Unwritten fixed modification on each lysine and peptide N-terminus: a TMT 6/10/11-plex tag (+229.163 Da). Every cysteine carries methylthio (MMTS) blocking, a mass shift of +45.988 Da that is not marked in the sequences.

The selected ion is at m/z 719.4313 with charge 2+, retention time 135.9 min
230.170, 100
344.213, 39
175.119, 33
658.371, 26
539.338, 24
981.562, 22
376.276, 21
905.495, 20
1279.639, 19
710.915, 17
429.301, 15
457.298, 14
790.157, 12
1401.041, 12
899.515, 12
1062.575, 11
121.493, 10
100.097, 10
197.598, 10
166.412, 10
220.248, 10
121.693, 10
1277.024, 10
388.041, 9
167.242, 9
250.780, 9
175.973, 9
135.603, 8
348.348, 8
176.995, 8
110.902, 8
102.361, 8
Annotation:
| m/z | ion |
|---|---|
| 230.17 | cleaved tag |
| 344.21 | b1 |
| 376.28 | y1 |
| 429.30 | a2 |
| 457.30 | b2 |
| 539.34 | y2 |
| 658.37 | b4 |
| 710.92 | prec-NH3 2+ |
| 899.52 | b6 |
| 981.56 | y6 |
| 1062.58 | b7 |
Proposed sequence: NISNLQYK
Estimated confidence: high, 98%
Not ruled out: none close
Modifications: only the fixed ones | Monoisotopic mass: 1436.8393 Da | Mass error: +6.1 ppm | Bonds covered: 5 of 7 | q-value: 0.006 | Source protein: Nebulette (NEBL, A0A5F9D632) | Location: 652-659 | Protein's organism: Oryctolagus cuniculus | Neutral mass: 1436.848 Da | Stretches of unproven order: S3-N4, L5-Q6

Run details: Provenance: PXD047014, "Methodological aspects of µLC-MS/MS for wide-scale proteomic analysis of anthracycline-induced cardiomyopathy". Derived from Oryctolagus cuniculus. Sample conditions: strain: New Zealand White; material: left ventricular myocardium; tmt channels: daunorubicin-treated and saline control, 3 animals each. The protease used was trypsin. For these measurements the instrument was Q Exactive and fragmentation was done by HCD.